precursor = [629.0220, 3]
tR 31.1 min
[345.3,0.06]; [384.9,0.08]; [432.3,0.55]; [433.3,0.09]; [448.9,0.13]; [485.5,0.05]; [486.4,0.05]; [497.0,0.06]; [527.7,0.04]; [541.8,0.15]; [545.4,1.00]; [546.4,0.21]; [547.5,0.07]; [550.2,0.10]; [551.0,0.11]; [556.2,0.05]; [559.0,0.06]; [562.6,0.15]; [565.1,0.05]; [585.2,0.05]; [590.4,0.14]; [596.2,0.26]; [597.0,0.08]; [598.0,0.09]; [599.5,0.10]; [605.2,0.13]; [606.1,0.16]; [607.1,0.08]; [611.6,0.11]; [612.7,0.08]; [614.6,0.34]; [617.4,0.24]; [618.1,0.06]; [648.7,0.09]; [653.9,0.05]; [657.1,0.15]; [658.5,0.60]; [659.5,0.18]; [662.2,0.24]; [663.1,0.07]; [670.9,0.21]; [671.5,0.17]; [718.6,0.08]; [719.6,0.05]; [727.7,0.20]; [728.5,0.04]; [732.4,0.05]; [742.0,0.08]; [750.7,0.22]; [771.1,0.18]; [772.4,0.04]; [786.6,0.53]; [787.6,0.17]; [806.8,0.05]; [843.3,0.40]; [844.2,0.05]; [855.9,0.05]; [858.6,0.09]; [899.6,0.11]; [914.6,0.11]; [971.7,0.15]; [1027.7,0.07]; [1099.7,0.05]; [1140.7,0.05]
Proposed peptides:
1. VTGKNKDDLQQIISAVR	99%
Modifications: none
Monoisotopic mass: 1884.0429 Da
Error: +0.7 ppm
Share of listed intensity explained: 62%
Backbone bonds with an ion: 11 of 16
Species: Bacillus subtilis
Order not shown by the fragments: G3-K4, N5-D8, A15-V16
Fragment ions: 545.4 = y5; 658.5 = y6; 432.3 = y4; 786.6 = y7; 843.3 = y15++; 614.6 = b11++; 596.2 = y16+++; 750.7 = y13++; 670.9 = b12++; 546.4 = y5 M+1; 727.7 = b13++; 659.5 = y6 M+1; 771.1 = b14++; 787.6 = y7 M+1; 971.7 = b9; 448.9 = y8-H2O++; 914.6 = y8; 858.6 = b8; 433.3 = y4 M+1; 718.6 = b13-H2O++; 1027.7 = y9; 345.3 = y3; 1099.7 = b10; 855.9 = b16++

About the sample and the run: Derived from Bacillus subtilis subsp. subtilis str. 168. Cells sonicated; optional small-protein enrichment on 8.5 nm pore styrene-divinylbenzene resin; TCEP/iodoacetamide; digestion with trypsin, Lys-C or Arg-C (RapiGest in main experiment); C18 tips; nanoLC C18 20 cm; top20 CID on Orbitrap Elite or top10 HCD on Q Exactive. Sample conditions: strain: 168 trp+; material: cells (intracellular proteins); extract: Arg-C digest; method: LTQ Orbitrap Elite, CID. Protease used: trypsin. Fragmentation | CID. MS2 resolution: low (0.5 m/z tolerance).